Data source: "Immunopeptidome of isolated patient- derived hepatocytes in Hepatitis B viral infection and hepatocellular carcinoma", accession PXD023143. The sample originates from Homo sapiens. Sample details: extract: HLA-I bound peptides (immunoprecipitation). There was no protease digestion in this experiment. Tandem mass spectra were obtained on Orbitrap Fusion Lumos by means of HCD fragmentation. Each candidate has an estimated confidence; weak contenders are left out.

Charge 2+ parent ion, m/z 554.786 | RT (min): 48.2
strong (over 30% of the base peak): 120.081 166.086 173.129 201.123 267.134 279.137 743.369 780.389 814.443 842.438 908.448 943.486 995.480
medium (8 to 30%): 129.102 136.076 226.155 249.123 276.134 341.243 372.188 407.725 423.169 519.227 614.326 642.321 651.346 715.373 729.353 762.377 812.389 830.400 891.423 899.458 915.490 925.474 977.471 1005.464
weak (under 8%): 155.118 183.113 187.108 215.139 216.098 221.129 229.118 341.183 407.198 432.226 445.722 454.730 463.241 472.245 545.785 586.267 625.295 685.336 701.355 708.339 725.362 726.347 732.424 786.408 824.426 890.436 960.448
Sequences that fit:
1. LSQEREVTF | 99%
Molecular formula: C48H77N13O17
Explained intensity: 75%
Cleavages seen: 8 of 8
Taxon: Homo sapiens
Observed mass: 1107.557 Da
Stretches of unproven order: none
Peak assignments:
- 120.08: imm(F)
- 166.09: y1
- 173.13: a2
- 183.11: b2-H2O
- 201.12: b2
- 216.10: int SQ
- 229.12: int EV
- 249.12: y2-H2O
- 267.13: y2
- 372.19: b6++
- 445.72: y7-H2O++
- 454.73: y7++
- 463.24: b8-H2O++
- 472.25: b8++
- 545.79: prec-H2O++
- 614.33: b5
- 651.35: y5
- 715.37: a6
- 725.36: b6-H2O
- 726.35: b6-NH3
- 743.37: b6
- 762.38: y6-H2O
- 780.39: y6
- 814.44: a7
- 824.43: b7-H2O
- 842.44: b7
- 890.44: y7-H2O
- 891.42: y7-NH3
- 908.45: y7
- 915.49: a8
- 925.47: b8-H2O
- 943.49: b8
- 977.47: y8-H2O
- 995.48: y8